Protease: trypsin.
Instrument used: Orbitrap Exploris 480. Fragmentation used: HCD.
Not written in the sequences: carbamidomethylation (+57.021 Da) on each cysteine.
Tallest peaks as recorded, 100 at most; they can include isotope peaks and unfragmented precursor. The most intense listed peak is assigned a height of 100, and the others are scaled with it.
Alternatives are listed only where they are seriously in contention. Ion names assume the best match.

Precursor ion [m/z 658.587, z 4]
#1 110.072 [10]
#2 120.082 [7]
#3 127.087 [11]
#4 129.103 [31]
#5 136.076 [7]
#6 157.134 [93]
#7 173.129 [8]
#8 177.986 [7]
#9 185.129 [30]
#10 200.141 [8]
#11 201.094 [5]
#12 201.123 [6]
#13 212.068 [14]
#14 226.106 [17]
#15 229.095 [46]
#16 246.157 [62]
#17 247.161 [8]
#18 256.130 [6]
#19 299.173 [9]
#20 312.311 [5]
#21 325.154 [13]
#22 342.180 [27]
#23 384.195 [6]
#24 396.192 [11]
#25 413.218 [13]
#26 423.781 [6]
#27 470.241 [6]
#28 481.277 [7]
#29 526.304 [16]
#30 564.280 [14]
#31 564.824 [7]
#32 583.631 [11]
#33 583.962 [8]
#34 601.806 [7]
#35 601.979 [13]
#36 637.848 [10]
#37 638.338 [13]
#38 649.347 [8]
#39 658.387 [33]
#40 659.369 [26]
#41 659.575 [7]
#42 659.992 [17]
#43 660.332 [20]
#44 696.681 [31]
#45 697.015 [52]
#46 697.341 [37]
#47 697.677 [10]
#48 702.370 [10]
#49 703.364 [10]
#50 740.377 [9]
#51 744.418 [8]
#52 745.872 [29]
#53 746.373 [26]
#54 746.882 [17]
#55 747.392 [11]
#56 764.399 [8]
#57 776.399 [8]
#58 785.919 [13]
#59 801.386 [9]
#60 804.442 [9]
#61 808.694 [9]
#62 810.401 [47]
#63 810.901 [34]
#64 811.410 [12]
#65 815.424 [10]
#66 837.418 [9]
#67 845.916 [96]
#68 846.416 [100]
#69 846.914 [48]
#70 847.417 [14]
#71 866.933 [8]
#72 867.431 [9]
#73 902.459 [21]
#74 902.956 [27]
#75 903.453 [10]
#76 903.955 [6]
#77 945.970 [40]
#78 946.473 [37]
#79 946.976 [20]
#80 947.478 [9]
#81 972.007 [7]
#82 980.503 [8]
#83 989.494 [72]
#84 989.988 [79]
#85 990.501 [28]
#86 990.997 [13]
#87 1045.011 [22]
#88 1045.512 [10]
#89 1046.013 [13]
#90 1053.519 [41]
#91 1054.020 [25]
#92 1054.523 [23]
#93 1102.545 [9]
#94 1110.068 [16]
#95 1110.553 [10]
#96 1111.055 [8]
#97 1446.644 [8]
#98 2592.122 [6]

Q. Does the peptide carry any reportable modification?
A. No, there is none to report.

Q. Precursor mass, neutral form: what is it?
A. 2630.319 Da, calculated as (m/z − 1.00728) × 4.

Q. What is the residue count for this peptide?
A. A total of 24 residues.

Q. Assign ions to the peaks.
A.
246.16	y2
804.44	y7
637.85	y11^2
702.37	y12^2
745.87	y13^2
810.40	y14^2
845.92	y15^2
564.28	y15^3
902.46	y16^2
601.98	y16^3
945.97	y17^2
989.49	y18^2
1053.52	y19^2
1110.07	y20^2
740.38	y20^3
185.13	b2
299.17	b3
413.22	b4
526.30	b5
801.39	y14-H2O^2
837.42	y15-NH3^2
980.50	y18-H2O^2
1045.01	y19-NH3^2
396.19	b4-NH3
157.13	a2
173.13	internal-SI-CO
201.12	internal-SI
229.10	internal-NN
342.18	internal-INN
470.24	internal-NNLQ
247.16	y2 M+1
746.37	y13^2 M+1
810.90	y14^2 M+1
811.41	y14^2 M+2
846.42	y15^2 M+1
846.91	y15^2 M+2
847.42	y15^2 M+3
902.96	y16^2 M+1
903.45	y16^2 M+2
903.96	y16^2 M+3
946.47	y17^2 M+1
946.98	y17^2 M+2
947.48	y17^2 M+3
989.99	y18^2 M+1
1045.51	y19-NH3^2 M+1
1046.01	y19-NH3^2 M+2
1054.02	y19^2 M+1
1054.52	y19^2 M+2

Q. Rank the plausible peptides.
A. AINNLQSSIAESEQRGEMALKDAR - 99%

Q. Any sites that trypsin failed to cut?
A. n = 2; after R15 and K21.

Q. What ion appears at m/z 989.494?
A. It is y18^2 at m/z 989.494: the last 18 residues (SSIAESEQRGEMALKDAR), charge 2+.

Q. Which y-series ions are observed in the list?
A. y2, y7, y11, y12, y13, y14, y15, y16, y17, y18, y19 and y20.